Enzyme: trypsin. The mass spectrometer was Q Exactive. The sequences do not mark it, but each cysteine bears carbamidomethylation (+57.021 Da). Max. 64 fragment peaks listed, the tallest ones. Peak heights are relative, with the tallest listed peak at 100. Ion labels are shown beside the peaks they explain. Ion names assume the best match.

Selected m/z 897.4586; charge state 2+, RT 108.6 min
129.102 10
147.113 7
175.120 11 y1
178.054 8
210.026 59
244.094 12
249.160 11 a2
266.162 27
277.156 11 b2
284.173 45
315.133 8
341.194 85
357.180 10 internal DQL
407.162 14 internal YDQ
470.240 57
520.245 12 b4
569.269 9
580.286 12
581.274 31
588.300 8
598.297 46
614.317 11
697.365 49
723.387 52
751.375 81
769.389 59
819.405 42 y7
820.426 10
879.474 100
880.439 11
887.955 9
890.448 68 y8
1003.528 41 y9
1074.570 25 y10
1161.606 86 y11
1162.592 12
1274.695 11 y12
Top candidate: IYDQLSAIAPTVMSER, probability 99%
PTMs: none
Elemental formula: C78H128N20O26S
Monoisotopic mass: 1792.9029 Da
Error: -0.2 ppm
Share of listed intensity explained: 30%
Bond coverage: 8 of 15
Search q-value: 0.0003
Measured neutral mass: 1792.903 Da
Order not fixed by the main ion series: I1-Y2, D3-Q4, P10-E15